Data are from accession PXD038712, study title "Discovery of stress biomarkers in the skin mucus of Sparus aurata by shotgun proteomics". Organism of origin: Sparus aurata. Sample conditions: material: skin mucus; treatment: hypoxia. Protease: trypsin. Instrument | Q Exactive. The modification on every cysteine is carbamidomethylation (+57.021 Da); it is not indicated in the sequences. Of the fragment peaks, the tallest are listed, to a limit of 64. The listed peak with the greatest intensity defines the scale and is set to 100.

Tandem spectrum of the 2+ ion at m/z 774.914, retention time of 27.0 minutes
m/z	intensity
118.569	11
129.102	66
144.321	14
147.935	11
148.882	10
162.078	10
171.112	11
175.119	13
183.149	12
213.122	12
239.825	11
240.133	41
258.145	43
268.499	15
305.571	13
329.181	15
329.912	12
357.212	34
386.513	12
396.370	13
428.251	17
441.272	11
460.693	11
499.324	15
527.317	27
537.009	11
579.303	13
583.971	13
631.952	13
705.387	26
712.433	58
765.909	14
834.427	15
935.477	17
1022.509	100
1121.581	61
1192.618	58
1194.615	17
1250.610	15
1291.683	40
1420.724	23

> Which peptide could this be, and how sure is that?
KEVAVSTETLQTSR
Certainty: 0.99

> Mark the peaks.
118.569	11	unassigned
129.102	66	unassigned
144.321	14	unassigned
147.935	11	unassigned
148.882	10	unassigned
162.078	10	unassigned
171.112	11	internal VA
175.119	13	y1
183.149	12	unassigned
213.122	12	unassigned
239.825	11	unassigned
240.133	41	b2-H2O
258.145	43	b2
268.499	15	unassigned
305.571	13	unassigned
329.181	15	unassigned
329.912	12	unassigned
357.212	34	b3
386.513	12	unassigned
396.370	13	unassigned
428.251	17	b4
441.272	11	unassigned
460.693	11	unassigned
499.324	15	a5
527.317	27	b5
537.009	11	unassigned
579.303	13	unassigned
583.971	13	unassigned
631.952	13	unassigned
705.387	26	y6
712.433	58	unassigned
765.909	14	precursor-H2O 2+
834.427	15	y7
935.477	17	y8
1022.509	100	y9
1121.581	61	y10
1192.618	58	y11
1194.615	17	unassigned
1250.610	15	unassigned
1291.683	40	y12
1420.724	23	y13

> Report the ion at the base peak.
For m/z 1022.509, the assignment is y9: the last 9 residues (STETLQTSR), charge 1+.

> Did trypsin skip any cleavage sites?
1 in total, after K1.

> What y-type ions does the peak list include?
y1, y6, y7, y8, y9, y10, y11, y12 and y13.

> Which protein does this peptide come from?
Keratin, type I cytoskeletal 13-like (LOC115575999, A0A671WEC4), residues 299 to 312.